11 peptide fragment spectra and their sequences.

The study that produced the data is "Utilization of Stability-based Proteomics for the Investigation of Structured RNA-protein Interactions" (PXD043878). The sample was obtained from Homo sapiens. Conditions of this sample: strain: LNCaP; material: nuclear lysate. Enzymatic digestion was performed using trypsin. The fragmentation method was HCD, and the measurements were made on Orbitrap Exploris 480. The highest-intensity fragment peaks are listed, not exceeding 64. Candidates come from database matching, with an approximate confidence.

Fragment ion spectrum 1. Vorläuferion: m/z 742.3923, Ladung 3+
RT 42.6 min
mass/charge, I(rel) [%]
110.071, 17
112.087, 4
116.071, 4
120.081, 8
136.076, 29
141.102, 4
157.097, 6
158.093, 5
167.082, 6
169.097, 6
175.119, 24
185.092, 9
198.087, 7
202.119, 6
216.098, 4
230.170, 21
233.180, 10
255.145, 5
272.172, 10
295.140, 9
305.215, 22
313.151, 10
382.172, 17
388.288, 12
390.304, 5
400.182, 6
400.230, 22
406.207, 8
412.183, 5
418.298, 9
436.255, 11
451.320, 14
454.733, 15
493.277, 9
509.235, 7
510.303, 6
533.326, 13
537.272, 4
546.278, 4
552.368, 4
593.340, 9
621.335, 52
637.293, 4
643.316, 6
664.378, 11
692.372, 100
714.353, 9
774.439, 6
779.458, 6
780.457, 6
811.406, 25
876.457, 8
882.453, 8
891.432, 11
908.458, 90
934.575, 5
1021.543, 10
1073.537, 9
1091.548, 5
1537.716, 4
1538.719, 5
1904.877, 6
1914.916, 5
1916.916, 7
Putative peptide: (+304.21)-MGQAPSQSLLPPAQDQPR (prob. 0.99)
Monoisotopic mass: 2224.1595 Da; Precursor mass error: -2.0 ppm; Intensity explained: 70%; Bonds covered: 14 of 17; Protein match: Serine/arginine repetitive matrix protein 2 (SRRM2, Q9UQ35); Protein's organism: Homo sapiens
Annotated peaks: 175.119 -> y1+ +R, 272.172 -> y2+ +P, 400.230 -> y3+ +Q, 643.316 -> y5+ +QD, 714.353 -> y6+ +A, 811.406 -> y7+ +P, 406.207 -> y7++, 908.458 -> y8+ +P, 454.733 -> y8++, 1021.543 -> y9+ +L, 436.255 -> b1+ +(+304.21)-M, 493.277 -> b2+ +G, 621.335 -> b3+ +Q, 692.372 -> b4+ +A, 876.457 -> b6+ +PS, 1091.548 -> b8+ +QS, 158.093 -> y1-NH3+, 255.145 -> y2-NH3+, 891.432 -> y8-NH3+, 1073.537 -> b8-H2O+, 593.340 -> a3+, 664.378 -> a4+, 141.102 -> int(AP-CO), 157.097 -> int(PS-CO), 167.082 -> int(PS-H2O), 169.097 -> int(AP), 185.092 -> int(PS), 198.087 -> int(SQ-H2O), 216.098 -> int(SQ), 295.140 -> int(PSQ-H2O), 313.151 -> int(PSQ), 400.182 -> int(PSQS), 412.183 -> int(PAQD), 509.235 -> int(PPAQD), 637.293 -> int(PPAQDQ), 112.087 -> imm(R-NH3), 305.215 -> cleaved tag

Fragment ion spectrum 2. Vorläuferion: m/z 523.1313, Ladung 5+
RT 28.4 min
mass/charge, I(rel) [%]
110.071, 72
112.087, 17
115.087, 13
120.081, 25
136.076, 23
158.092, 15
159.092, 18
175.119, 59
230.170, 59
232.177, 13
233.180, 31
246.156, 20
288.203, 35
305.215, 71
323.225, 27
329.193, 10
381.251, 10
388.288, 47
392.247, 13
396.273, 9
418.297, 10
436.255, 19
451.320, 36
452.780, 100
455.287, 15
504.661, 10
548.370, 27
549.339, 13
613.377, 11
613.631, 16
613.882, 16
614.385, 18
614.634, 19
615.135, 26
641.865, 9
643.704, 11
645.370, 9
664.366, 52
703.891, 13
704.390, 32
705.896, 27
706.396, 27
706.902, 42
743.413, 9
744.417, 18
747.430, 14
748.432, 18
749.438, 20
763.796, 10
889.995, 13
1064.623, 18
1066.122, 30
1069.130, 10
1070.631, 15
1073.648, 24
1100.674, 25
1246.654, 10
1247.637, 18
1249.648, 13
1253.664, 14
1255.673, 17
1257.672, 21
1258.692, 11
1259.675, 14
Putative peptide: (+304.21)-GK(+304.21)DIGK(+304.21)PIEK(+304.21)GPR (prob. 0.90)
Monoisotopic mass: 2610.6327 Da; Precursor mass error: -4.8 ppm; Intensity explained: 16%; Bonds covered: 5 of 12; Protein match: Endothelial differentiation-related factor 1 (EDF1, O60869); Protein's organism: Homo sapiens
Annotated peaks: 175.119 -> y1+ +R, 329.193 -> y3+ +GP, 381.251 -> y4++ +K(+304.21), 1100.674 -> y7+ +PIE, 455.287 -> b3++ +(+304.21)-GK(+304.21)D, 504.661 -> b6+++ +IGK(+304.21), 158.092 -> y1-NH3+, 112.087 -> imm(R-NH3), 305.215 -> cleaved tag

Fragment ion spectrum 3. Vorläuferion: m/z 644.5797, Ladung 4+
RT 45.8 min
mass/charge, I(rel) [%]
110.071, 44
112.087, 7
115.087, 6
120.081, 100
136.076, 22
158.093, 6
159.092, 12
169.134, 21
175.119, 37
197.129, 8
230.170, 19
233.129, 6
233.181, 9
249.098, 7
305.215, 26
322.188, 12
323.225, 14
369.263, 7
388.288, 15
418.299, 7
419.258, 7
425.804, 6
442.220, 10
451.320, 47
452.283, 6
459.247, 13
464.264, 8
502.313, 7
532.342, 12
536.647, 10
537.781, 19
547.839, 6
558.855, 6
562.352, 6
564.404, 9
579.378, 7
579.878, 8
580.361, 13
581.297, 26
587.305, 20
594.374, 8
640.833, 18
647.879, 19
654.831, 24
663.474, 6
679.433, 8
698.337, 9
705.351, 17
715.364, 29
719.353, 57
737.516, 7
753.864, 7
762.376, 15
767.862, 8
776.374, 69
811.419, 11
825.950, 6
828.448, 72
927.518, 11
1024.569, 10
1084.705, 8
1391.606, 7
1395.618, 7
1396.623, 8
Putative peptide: (+304.21)-FTYRSDSFENPVLQQHFR (prob. 0.99)
Monoisotopic mass: 2574.2940 Da; Precursor mass error: -1.7 ppm; Intensity explained: 64%; Bonds covered: 13 of 17; Protein match: X-ray repair cross-complementing protein 6 (XRCC6, P12956); Protein's organism: Homo sapiens
Annotated peaks: 175.119 -> y1+ +R, 322.188 -> y2+ +F, 459.247 -> y3+ +H, 587.305 -> y4+ +Q, 715.364 -> y5+ +Q, 828.448 -> y6+ +L, 927.518 -> y7+ +V, 464.264 -> y7++, 1024.569 -> y8+ +P, 452.283 -> b1+ +(+304.21)-F, 537.781 -> b6++, 581.297 -> b7++ +S, 654.831 -> b8++ +F, 719.353 -> b9++ +E, 776.374 -> b10++ +N, 158.093 -> y1-NH3+, 442.220 -> y3-NH3+, 698.337 -> y5-NH3+, 811.419 -> y6-NH3+, 767.862 -> b10-NH3++, 169.134 -> int(PV-CO), 197.129 -> int(PV), 110.071 -> imm(H), 112.087 -> imm(R-NH3), 120.081 -> imm(F), 136.076 -> imm(Y), 305.215 -> cleaved tag

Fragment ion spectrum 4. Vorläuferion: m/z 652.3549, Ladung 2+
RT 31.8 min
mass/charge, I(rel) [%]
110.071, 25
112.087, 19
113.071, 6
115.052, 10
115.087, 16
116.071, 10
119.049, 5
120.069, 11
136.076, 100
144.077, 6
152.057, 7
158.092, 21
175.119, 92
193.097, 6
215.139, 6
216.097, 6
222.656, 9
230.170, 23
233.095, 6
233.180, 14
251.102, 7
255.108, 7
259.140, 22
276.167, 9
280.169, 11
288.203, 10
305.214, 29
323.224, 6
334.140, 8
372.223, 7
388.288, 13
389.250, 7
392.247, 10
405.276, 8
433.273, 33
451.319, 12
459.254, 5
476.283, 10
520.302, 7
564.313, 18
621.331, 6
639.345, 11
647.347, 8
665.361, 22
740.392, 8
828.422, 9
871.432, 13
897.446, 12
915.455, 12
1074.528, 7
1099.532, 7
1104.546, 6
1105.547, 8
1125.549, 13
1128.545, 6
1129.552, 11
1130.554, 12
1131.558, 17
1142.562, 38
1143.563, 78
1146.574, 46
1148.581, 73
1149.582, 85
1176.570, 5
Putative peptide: (+304.21)-QMTYSLTR (prob. 0.99)
Monoisotopic mass: 1302.6927 Da; Precursor mass error: +2.0 ppm; Intensity explained: 42%; Bonds covered: 7 of 7; Protein match: Mitochondrial dicarboxylate carrier (SLC25A10, Q9UBX3); Protein's organism: Homo sapiens
Annotated peaks: 175.119 -> y1+ +R, 276.167 -> y2+ +T, 389.250 -> y3+ +L, 476.283 -> y4+ +S, 639.345 -> y5+ +Y, 740.392 -> y6+ +T, 871.432 -> y7+ +M, 433.273 -> b1+ +(+304.21)-Q, 564.313 -> b2+ +M, 665.361 -> b3+ +T, 828.422 -> b4+ +Y, 915.455 -> b5+ +S, 158.092 -> y1-NH3+, 259.140 -> y2-NH3+, 372.223 -> y3-NH3+, 459.254 -> y4-NH3+, 621.331 -> y5-H2O+, 647.347 -> b3-H2O+, 897.446 -> b5-H2O+, 405.276 -> a1+, 112.087 -> imm(R-NH3), 136.076 -> imm(Y), 305.214 -> cleaved tag

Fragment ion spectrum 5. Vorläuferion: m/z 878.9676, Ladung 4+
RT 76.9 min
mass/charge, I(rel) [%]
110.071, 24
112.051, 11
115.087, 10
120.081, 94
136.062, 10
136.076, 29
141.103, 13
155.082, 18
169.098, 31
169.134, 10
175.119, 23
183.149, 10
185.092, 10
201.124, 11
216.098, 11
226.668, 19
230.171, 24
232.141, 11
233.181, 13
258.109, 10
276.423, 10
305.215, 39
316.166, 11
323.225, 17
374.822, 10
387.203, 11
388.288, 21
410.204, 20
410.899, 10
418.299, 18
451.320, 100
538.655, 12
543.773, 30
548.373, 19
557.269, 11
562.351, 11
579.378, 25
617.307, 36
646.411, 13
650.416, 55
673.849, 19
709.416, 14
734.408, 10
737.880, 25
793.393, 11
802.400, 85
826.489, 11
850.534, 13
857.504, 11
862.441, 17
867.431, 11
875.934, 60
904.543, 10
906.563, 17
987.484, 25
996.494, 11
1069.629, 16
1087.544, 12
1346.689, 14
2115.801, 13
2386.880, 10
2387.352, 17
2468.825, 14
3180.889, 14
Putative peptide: (+304.21)-TLEEGHDFIQEFPGSPAFAALTSIAQK(+304.21) (prob. 0.90)
Monoisotopic mass: 3511.8484 Da; Precursor mass error: -2.0 ppm; Intensity explained: 62%; Bonds covered: 11 of 26; Protein match: Cytosolic Fe-S cluster assembly factor NUBP2 (NUBP2, Q9Y5Y2); Protein's organism: Homo sapiens
Annotated peaks: 451.320 -> y1+ +K(+304.21), 579.378 -> y2+ +Q, 650.416 -> y3+ +A, 850.534 -> y5+ +SI, 543.773 -> b7++, 617.307 -> b8++ +F, 1346.689 -> b9+ +I, 673.849 -> b9++, 737.880 -> b10++ +Q, 802.400 -> b11++ +E, 875.934 -> b12++ +F, 996.494 -> b15++ +PGS, 562.351 -> y2-NH3+, 793.393 -> b11-H2O++, 987.484 -> b15-H2O++, 141.103 -> int(PA-CO), 155.082 -> int(PG), 169.098 -> int(PA), 185.092 -> int(SP), 201.124 -> int(SI), 258.109 -> int(QE), 316.166 -> int(PAF), 387.203 -> int(PAFA), 410.204 -> int(PGSPA), 557.269 -> int(PGSPAF), 110.071 -> imm(H), 120.081 -> imm(F), 305.215 -> cleaved tag

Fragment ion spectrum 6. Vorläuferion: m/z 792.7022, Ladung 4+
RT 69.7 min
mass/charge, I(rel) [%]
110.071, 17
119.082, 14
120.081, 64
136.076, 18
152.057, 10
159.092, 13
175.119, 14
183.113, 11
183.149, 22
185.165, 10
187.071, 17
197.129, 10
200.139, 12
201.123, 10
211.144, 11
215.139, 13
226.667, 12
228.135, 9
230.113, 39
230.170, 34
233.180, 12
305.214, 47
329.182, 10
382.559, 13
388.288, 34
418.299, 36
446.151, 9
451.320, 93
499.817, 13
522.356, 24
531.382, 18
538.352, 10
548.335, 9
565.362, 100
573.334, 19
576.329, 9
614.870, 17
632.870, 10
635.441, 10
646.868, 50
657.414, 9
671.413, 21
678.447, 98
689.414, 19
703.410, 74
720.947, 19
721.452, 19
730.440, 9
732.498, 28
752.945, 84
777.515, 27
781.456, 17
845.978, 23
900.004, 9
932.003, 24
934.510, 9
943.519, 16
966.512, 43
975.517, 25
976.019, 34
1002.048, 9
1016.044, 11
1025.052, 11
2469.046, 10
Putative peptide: (+304.21)-FK(+304.21)NM(+15.99)FLVGEGDSVITQVLNK(+304.21) (prob. 0.99)
Monoisotopic mass: 3166.7882 Da; Precursor mass error: -2.7 ppm; Intensity explained: 63%; Bonds covered: 14 of 19; Protein match: PC4 and SFRS1-interacting protein (PSIP1, O75475); Protein's organism: Homo sapiens
Annotated peaks: 451.320 -> y1+ +K(+304.21), 565.362 -> y2+ +N, 678.447 -> y3+ +L, 777.515 -> y4+ +V, 499.817 -> b3++ +(+304.21)-FK(+304.21)N, 573.334 -> b4++ +M(+15.99), 646.868 -> b5++ +F, 703.410 -> b6++ +L, 752.945 -> b7++ +V, 781.456 -> b8++ +G, 845.978 -> b9++ +E, 932.003 -> b11++ +GD, 975.517 -> b12++ +S, 1025.052 -> b13++ +V, 548.335 -> y2-NH3+, 966.512 -> b12-H2O++, 1016.044 -> b13-H2O++, 187.071 -> int(GE), 197.129 -> int(IT-H2O), 200.139 -> int(QV-CO), 215.139 -> int(IT), 228.135 -> int(QV), 230.113 -> int(TQ), 329.182 -> int(TQV), 120.081 -> imm(F), 305.214 -> cleaved tag, 976.019 -> b12++ isotope

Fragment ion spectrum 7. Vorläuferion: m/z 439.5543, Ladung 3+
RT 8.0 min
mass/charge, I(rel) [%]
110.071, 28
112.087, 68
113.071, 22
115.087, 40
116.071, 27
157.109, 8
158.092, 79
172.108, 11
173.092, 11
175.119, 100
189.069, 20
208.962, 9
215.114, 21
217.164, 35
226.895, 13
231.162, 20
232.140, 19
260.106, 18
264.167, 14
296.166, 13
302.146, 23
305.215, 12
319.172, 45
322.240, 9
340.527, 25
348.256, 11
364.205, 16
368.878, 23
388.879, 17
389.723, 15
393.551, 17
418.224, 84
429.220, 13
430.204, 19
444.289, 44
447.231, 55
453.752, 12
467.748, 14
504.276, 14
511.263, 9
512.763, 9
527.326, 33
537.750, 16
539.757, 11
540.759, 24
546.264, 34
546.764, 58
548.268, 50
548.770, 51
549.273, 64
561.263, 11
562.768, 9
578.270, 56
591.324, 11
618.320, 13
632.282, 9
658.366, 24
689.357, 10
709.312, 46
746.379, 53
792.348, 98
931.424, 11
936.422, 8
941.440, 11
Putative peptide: (+304.21)-RM(+15.99)MMQSGR (prob. 0.98)
Monoisotopic mass: 1315.6484 Da; Precursor mass error: -5.5 ppm; Intensity explained: 45%; Bonds covered: 7 of 7
Annotated peaks: 175.119 -> y1+ +R, 232.140 -> y2+ +G, 319.172 -> y3+ +S, 447.231 -> y4+ +Q, 578.270 -> y5+ +M, 709.312 -> y6+ +M, 231.162 -> b1++ +(+304.21)-R, 157.109 -> y1-H2O+, 158.092 -> y1-NH3+, 215.114 -> y2-NH3+, 302.146 -> y3-NH3+, 429.220 -> y4-H2O+, 430.204 -> y4-NH3+, 792.348 -> y7-CH4SO+, 591.324 -> b2-NH3+, 296.166 -> b2-NH3++, 562.768 -> b7-H2O++, 418.224 -> precursor-CH4SO+++, 112.087 -> imm(R-NH3), 305.215 -> cleaved tag

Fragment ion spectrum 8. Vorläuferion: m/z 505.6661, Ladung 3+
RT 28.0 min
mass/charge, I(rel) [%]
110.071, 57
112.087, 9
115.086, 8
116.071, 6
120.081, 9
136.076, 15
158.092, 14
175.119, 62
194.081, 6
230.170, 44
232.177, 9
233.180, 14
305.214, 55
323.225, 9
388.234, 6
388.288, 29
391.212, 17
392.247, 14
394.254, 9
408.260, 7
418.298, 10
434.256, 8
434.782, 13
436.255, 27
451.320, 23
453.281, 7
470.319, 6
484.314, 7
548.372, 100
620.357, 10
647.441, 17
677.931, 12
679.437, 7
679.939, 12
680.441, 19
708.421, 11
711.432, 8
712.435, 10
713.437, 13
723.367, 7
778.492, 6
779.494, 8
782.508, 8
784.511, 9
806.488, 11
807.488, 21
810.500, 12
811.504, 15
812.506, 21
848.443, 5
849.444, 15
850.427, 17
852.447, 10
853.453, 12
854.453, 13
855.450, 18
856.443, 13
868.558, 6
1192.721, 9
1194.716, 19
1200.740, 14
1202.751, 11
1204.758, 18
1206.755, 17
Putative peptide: (+304.21)-LHLSIVPK(+304.21) (prob. 0.95)
Monoisotopic mass: 1513.9841 Da; Precursor mass error: -5.0 ppm; Intensity explained: 28%; Bonds covered: 4 of 7; Protein match: Phosphatidylinositol 4-kinase type 2-beta (PI4K2B, Q8TCG2); Protein's organism: Homo sapiens
Annotated peaks: 451.320 -> y1+ +K(+304.21), 548.372 -> y2+ +P, 647.441 -> y3+ +V, 418.298 -> b1+ +(+304.21)-L, 868.558 -> b5+, 434.782 -> b5++, 484.314 -> b6++ +V, 110.071 -> imm(H), 305.214 -> cleaved tag

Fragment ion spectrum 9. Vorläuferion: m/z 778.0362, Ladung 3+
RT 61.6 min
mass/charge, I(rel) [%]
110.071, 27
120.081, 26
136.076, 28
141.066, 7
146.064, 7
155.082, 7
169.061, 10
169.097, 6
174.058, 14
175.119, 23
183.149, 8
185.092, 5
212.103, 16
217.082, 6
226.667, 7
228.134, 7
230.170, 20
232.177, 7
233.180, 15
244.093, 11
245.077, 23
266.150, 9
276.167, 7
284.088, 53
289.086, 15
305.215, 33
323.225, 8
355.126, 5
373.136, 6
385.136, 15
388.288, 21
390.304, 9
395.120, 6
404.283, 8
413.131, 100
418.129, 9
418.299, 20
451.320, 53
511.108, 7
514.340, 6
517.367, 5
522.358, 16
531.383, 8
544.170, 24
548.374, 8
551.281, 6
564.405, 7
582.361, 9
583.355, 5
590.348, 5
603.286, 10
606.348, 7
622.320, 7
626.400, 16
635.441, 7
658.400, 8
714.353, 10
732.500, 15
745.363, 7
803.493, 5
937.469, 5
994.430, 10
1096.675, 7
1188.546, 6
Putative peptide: (+42.01)-MDEQALLGLNPNADSDFRQR (prob. 0.90)
Monoisotopic mass: 2331.0914 Da; Precursor mass error: -2.0 ppm; Intensity explained: 14%; Bonds covered: 7 of 19; Protein match: Exportin-T (XPOT, O43592); Protein's organism: Homo sapiens
Annotated peaks: 175.119 -> y1+ +R, 606.348 -> y4+ +FRQ, 603.286 -> y10++, 745.363 -> y13++ +GLN, 174.058 -> b1+ +(+42.01)-M, 289.086 -> b2+ +D, 418.129 -> b3+ +E, 1188.546 -> y10-NH3+, 146.064 -> a1+, 120.081 -> imm(F)

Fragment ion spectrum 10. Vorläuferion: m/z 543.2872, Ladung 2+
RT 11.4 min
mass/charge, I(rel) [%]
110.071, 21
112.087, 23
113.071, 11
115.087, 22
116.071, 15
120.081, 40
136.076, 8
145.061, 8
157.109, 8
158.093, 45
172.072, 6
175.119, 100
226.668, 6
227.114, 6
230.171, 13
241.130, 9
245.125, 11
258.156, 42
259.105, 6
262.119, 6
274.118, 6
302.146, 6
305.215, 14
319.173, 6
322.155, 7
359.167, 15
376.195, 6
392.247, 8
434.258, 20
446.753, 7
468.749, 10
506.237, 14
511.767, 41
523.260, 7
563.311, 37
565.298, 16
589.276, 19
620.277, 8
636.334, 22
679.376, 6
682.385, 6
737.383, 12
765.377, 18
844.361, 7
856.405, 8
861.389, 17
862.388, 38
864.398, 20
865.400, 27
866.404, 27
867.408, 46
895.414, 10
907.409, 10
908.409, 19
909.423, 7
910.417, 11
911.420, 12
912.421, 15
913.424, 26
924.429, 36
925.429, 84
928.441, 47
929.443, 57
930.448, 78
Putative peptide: (+304.21)-SGNFGGSR (prob. 0.99)
Monoisotopic mass: 1084.5586 Da; Precursor mass error: +1.1 ppm; Intensity explained: 27%; Bonds covered: 5 of 7; Protein match: Heterogeneous nuclear ribonucleoproteins A2/B1 (HNRNPA2B1, P22626); Protein's organism: Homo sapiens
Annotated peaks: 175.119 -> y1+ +R, 319.173 -> y3+ +GS, 376.195 -> y4+ +G, 523.260 -> y5+ +F, 392.247 -> b1+ +(+304.21)-S, 563.311 -> b3+ +GN, 157.109 -> y1-H2O+, 158.093 -> y1-NH3+, 245.125 -> y2-NH3+, 302.146 -> y3-NH3+, 359.167 -> y4-NH3+, 506.237 -> y5-NH3+, 620.277 -> y6-NH3+, 262.119 -> int(FGG), 112.087 -> imm(R-NH3), 120.081 -> imm(F), 305.215 -> cleaved tag

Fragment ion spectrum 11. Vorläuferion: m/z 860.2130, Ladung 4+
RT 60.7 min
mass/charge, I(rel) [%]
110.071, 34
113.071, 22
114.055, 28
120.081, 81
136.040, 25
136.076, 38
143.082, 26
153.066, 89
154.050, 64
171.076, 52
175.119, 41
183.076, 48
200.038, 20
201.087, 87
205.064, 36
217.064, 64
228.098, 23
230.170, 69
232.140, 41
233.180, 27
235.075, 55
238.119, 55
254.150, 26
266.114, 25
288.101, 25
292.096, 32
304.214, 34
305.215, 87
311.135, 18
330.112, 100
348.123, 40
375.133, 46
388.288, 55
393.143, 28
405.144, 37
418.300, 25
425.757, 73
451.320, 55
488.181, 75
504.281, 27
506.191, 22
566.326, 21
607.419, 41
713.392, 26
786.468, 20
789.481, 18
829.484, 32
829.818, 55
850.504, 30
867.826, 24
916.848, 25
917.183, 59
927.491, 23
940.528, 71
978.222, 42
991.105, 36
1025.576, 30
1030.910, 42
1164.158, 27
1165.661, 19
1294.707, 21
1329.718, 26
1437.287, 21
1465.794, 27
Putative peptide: (+42.01)-ASM(+15.99)GTLAFDEYGRPFLIIK(+304.21)DQDRK(+304.21) (prob. 0.99)
Monoisotopic mass: 3436.8310 Da; Precursor mass error: -2.4 ppm; Intensity explained: 59%; Bonds covered: 14 of 23; Protein match: T-complex protein 1 subunit epsilon (CCT5, P48643); Protein's organism: Homo sapiens
Annotated peaks: 451.320 -> y1+ +K(+304.21), 607.419 -> y2+ +R, 304.214 -> y2++, 850.504 -> y4+ +QD, 425.757 -> y4++, 991.105 -> y11++, 786.468 -> y14+++ +YGR, 829.484 -> y15+++ +E, 867.826 -> y16+++ +D, 916.848 -> y17+++ +F, 940.528 -> y18+++ +A, 978.222 -> y19+++ +L, 1030.910 -> y21+++ +GT, 114.055 -> b1+ +(+42.01)-A, 201.087 -> b2+ +S, 348.123 -> b3+ +M(+15.99), 405.144 -> b4+ +G, 506.191 -> b5+ +T, 183.076 -> b2-H2O+, 330.112 -> b3-H2O+, 488.181 -> b5-H2O+, 205.064 -> int(M(+15.99)G), 217.064 -> int(SM(+15.99)-H2O), 235.075 -> int(SM(+15.99)), 292.096 -> int(SM(+15.99)G), 393.143 -> int(SM(+15.99)GT), 789.481 -> int(IK(+304.21)DQ), 120.081 -> imm(F), 136.076 -> imm(Y), 305.215 -> cleaved tag, 829.818 -> y15+++ isotope, 917.183 -> y17+++ isotope